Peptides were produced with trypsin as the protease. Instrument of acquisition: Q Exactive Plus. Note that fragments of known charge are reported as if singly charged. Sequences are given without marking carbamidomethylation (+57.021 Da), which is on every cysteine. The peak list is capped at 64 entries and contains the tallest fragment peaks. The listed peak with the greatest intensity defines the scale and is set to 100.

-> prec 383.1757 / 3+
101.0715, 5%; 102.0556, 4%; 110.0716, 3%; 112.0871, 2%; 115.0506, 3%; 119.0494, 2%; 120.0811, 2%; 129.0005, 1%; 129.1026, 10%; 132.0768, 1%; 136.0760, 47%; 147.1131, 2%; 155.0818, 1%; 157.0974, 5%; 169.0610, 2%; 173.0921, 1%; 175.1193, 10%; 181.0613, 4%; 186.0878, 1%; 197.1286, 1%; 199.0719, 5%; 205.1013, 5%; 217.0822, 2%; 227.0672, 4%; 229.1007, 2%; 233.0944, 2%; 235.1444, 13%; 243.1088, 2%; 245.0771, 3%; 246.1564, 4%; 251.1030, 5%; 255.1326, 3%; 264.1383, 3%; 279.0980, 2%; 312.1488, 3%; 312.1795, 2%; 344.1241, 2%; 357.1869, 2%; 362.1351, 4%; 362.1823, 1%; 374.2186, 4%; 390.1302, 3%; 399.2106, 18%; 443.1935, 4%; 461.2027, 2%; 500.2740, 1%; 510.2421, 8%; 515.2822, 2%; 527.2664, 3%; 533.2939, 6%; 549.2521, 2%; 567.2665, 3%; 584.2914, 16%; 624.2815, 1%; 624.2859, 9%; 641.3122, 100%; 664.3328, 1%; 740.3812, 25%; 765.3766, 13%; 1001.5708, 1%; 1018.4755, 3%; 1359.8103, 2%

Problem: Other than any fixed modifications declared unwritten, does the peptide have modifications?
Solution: No.

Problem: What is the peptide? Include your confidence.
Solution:
  EDYVGGQSHR (confidence 99%)

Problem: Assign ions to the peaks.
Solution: y1 (175.1193), y2 (312.1795), y3 (399.2106), y4 (527.2664), y4^2+ (264.1383), y5 (584.2914), y6 (641.3122), y7 (740.3812), y9 (1018.4755), b2 (245.0771), y4-NH3 (510.2421), y4-H2O^2+ (255.1326), y5-NH3 (567.2665), y6-NH3 (624.2859), y7-NH3^2+ (362.1823), b2-H2O (227.0672), b3-H2O (390.1302), a1 (102.0556), a2 (217.0822), int GG (115.0506), int VG-CO (129.1026), int VG (157.0974), int GQ (186.0878), int GGQ (243.1088), int DY-CO (251.1030), int DY (279.0980), Q immonium (101.0715), H immonium (110.0716), R-NH3 immonium (112.0871), Y immonium (136.0760)

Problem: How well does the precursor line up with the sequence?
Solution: The computed m/z is 383.1757; the error is therefore -0.1 ppm.

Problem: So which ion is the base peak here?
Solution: At m/z 641.3122 the ion is y6, which denotes the last 6 residues (GGQSHR), charge 1+.

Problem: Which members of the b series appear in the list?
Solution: b2.